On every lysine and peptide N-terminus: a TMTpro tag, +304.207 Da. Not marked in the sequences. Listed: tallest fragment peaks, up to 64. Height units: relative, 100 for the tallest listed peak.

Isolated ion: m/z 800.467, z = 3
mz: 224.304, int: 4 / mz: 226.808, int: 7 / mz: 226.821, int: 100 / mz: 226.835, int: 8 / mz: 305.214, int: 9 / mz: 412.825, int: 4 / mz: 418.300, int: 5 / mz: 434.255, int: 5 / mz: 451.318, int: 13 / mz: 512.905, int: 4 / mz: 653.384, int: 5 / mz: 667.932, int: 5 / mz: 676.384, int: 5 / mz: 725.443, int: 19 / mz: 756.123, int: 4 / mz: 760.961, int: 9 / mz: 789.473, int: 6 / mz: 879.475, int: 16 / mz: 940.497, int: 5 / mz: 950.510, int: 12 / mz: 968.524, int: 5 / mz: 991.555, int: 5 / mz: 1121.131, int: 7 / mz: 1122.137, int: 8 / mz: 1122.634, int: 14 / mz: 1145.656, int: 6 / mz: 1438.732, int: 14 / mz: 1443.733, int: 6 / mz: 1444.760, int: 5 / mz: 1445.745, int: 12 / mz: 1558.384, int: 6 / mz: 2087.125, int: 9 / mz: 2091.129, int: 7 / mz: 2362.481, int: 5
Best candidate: LEEILKDAPESDK
Chance of being right: 99%
Explained intensity: 31% | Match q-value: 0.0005 | Protein match: Uncharacterized protein (Bd0225, Q6MR73) | Location: 339-351 | Precursor neutral mass: 2398.379 Da
Peaks accounted for: 305.21 -> tag ion | 418.30 -> b1 | 451.32 -> y1 | 653.38 -> y3 | 667.93 -> b6++ | 676.38 -> b3 | 725.44 -> b7++ | 760.96 -> b8++ | 789.47 -> b4 | 879.48 -> y5 | 950.51 -> y6 | 991.56 -> y12++

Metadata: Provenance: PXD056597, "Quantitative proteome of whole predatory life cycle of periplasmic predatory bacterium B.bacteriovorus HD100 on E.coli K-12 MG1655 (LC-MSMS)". Source species: Bdellovibrio bacteriovorus HD100. Sample details: strain: HD100 and K-12 MG1655; material: cell pellet; genotype: wild type; medium: Ca/HEPES buffer. Digestion protease: trypsin. Acquisition instrument: Orbitrap Fusion Lumos.